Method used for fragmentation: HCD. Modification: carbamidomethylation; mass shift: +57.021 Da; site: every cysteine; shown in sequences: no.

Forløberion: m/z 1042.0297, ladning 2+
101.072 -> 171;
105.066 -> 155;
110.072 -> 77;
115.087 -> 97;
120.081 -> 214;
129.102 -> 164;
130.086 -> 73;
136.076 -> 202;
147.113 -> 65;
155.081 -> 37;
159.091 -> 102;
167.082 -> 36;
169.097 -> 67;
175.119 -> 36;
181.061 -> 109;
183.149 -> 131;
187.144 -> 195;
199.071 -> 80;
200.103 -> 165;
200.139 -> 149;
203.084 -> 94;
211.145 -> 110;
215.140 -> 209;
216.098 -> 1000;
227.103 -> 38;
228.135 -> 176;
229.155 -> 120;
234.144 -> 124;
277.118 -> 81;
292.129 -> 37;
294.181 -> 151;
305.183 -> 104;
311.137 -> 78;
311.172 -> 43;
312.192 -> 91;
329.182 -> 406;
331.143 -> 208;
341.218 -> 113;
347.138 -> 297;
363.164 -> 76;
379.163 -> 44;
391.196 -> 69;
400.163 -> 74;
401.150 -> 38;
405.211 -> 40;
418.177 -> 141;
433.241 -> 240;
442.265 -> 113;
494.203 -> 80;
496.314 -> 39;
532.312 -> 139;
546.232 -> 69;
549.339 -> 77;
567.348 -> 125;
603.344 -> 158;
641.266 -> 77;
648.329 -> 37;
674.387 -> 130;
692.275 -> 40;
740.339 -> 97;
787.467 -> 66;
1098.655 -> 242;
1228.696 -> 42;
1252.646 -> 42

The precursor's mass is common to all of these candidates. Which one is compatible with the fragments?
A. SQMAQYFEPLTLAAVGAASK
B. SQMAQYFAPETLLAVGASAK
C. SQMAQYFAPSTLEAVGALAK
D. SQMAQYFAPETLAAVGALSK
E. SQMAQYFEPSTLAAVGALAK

SQMAQYFEPLTLAAVGAASK (A). Count the b and y ions that match: 13 for A, 9 for B, 5 for C, 6 for D and 6 for E.

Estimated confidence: very high
Assignments:
- immonium Q, 101.07
- immonium F, 120.08
- y1-H2O, 129.10
- y1-NH3, 130.09
- immonium Y, 136.08
- y1, 147.11
- internal PL-CO, 183.15
- internal LT-CO, 187.14
- b2-NH3, 199.07
- internal AQ, 200.10
- internal MA, 203.08
- internal PL, 211.15
- internal LT, 215.14
- b2, 216.10
- internal EP, 227.10
- internal AVG, 228.14
- y2, 234.14
- internal FE, 277.12
- internal QY, 292.13
- internal PLT-H2O, 294.18
- y3, 305.18
- internal YF, 311.14
- internal PLT, 312.19
- internal QMA, 331.14
- b3, 347.14
- internal AQY, 363.16
- b4-H2O, 400.16
- b4-NH3, 401.15
- b4, 418.18
- y5, 433.24
- internal PLTLA, 496.31
- y6, 532.31
- b5, 546.23
- internal PLTLAA, 567.35
- y7, 603.34
- y8, 674.39
- b6-NH3, 692.28
- y9, 787.47
- y12, 1098.66